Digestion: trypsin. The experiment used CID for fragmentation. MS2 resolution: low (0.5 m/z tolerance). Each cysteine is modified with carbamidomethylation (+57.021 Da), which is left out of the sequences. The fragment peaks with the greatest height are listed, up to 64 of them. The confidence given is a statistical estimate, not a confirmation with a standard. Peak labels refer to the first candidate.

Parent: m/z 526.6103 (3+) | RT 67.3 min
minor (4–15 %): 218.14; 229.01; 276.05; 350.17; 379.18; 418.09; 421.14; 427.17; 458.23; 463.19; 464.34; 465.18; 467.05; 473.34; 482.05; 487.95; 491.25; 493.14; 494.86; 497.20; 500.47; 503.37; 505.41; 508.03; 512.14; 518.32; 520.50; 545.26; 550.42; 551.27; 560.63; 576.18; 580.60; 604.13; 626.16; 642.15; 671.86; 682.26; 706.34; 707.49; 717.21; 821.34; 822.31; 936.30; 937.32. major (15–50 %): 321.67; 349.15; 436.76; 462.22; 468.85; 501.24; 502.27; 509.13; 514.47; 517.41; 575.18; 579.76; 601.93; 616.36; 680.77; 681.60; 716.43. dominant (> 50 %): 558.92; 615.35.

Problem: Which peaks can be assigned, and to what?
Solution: 218.14 [y_2] | 321.67 [b_6++] | 349.15 [y_3] | 350.17 [y_3 13C] | 379.18 [b_7++] | 436.76 [b_8++] | 458.23 [b_4] | 462.22 [y_4] | 463.19 [y_4 13C] | 468.85 [y_8++] | 493.14 [b_9-H2O++] | 501.24 [a_5] | 502.27 [b_9++] | 512.14 [b_5-NH3] | 558.92 [b_10++] | 560.63 [y_10++] | 575.18 [y_5] | 576.18 [y_5 13C] | 615.35 [b_11++] | 642.15 [b_6] | 671.86 [b_12-H2O++] | 680.77 [b_12++] | 706.34 [y_6] | 707.49 [b_13-H2O++] | 716.43 [b_13++] | 821.34 [y_7] | 936.30 [y_8]

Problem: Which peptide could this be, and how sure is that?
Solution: RGPFALDDMILMAK, 0.99

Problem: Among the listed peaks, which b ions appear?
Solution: b4, b6, b7, b8, b9, b10, b11, b12 and b13.

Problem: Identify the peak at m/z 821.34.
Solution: m/z 821.34 is y_7: the last 7 residues (DMILMAK), charge 1+.

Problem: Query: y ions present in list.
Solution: y2, y3, y4, y5, y6, y7, y8 and y10.

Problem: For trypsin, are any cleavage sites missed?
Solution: The count is 1, after R1.